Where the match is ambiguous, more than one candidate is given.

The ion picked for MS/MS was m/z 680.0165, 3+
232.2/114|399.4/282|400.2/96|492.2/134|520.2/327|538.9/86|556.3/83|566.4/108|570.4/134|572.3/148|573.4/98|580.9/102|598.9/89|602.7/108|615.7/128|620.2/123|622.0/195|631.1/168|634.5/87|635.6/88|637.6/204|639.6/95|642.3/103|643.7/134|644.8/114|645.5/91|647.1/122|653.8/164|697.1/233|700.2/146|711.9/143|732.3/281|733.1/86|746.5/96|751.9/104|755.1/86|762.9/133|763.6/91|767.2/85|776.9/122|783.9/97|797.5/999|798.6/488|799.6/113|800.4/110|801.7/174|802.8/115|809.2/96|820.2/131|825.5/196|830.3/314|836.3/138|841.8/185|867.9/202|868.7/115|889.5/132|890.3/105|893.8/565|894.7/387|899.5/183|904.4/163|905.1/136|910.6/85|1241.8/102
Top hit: DHFDTALVTGALPAGKPDGR 99%
Modified residues: none
Share of listed intensity explained: 35%
Protein match: HAD family hydrolase (JK351_13100, A0A8T5C3H3)
Protein positions: 128-147
Organism: Haloferax volcanii
Measured neutral mass: 2037.028 Da
Interpreted peaks:
232.2/114 y2|399.4/282 y8++|400.2/96 none|492.2/134 none|520.2/327 y11++ or b10-H2O++|538.9/86 none|556.3/83 none|566.4/108 none|570.4/134 y12++|572.3/148 y5|573.4/98 none|580.9/102 none|598.9/89 none|602.7/108 none|615.7/128 none|620.2/123 y13++|622.0/195 none|631.1/168 none|634.5/87 none|635.6/88 none|637.6/204 none|639.6/95 none|642.3/103 none|643.7/134 none|644.8/114 none|645.5/91 none|647.1/122 none|653.8/164 none|697.1/233 none|700.2/146 none|711.9/143 y15++|732.3/281 none|733.1/86 none|746.5/96 none|751.9/104 none|755.1/86 none|762.9/133 none|763.6/91 none|767.2/85 none|776.9/122 none|783.9/97 none|797.5/999 y8|798.6/488 y8 M+1|799.6/113 none|800.4/110 none|801.7/174 none|802.8/115 none|809.2/96 none|820.2/131 y17++|825.5/196 none|830.3/314 none|836.3/138 none|841.8/185 none|867.9/202 none|868.7/115 none|889.5/132 none|890.3/105 none|893.8/565 y18++|894.7/387 none|899.5/183 b8|904.4/163 none|905.1/136 none|910.6/85 y9|1241.8/102 none

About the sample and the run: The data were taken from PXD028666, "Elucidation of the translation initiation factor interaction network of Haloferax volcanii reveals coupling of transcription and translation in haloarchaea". Sample from Haloferax volcanii. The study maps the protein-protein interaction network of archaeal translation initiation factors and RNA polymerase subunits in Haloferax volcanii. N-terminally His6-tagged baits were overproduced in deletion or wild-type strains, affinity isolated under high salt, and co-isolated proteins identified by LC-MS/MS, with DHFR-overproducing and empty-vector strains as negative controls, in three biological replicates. Conditions of this sample: material: cytoplasmic extract, nickel affinity eluate; extract: His6-tag co-affinity isolation, tryptic digest. Enzymatic digestion was performed using trypsin. The fragmentation method was CID, and the measurements were made on LTQ Orbitrap Velos. Fragment masses are of low resolution, good to about 0.5 m/z.